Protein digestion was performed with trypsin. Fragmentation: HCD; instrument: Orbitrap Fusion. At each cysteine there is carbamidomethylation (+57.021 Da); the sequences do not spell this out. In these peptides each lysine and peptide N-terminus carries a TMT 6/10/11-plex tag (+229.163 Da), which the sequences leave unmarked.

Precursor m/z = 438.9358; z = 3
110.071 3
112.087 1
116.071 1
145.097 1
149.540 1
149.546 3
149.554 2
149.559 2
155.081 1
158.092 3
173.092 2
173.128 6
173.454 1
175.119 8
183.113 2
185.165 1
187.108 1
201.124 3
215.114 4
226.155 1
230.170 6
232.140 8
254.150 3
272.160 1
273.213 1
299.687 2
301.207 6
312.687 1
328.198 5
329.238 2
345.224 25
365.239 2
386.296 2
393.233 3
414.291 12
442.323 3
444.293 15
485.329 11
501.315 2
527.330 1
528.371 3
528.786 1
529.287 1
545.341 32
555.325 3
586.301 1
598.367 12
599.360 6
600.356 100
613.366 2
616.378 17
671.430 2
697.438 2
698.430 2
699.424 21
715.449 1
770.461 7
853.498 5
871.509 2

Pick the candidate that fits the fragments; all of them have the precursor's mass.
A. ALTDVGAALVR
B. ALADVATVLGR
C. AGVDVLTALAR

Final answer: B, ALADVATVLGR. Per candidate, the matched b and y ions number 3 for A, 14 for B and 2 for C.

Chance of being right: 0.99
Labelled peaks: imm R-17 at 112.087 | int. AT-28 at 145.097 | int. AT-18 at 155.081 | y1-17 at 158.092 | int. AT at 173.092 | int. TV-28 at 173.128 | y1 at 175.119 | int. TV-18 at 183.113 | int. TV at 201.124 | y2-17 at 215.114 | whole tag at 230.170 | y2 at 232.140 | int. VAT-18 at 254.150 | int. VAT at 272.160 | a1 at 273.213 | y6-18^2+ at 299.687 | b1 at 301.207 | y3-17 at 328.198 | y3 at 345.224 | a2 at 386.296 | b2 at 414.291 | y4 at 444.293 | b3 at 485.329 | y5-18 at 527.330 | y5 at 545.341 | y6-18 at 598.367 | b4 at 600.356 | y6 at 616.378 | a5 at 671.430 | y7-18 at 697.438 | b5 at 699.424 | y7 at 715.449 | b6 at 770.461 | b7-18 at 853.498 | b7 at 871.509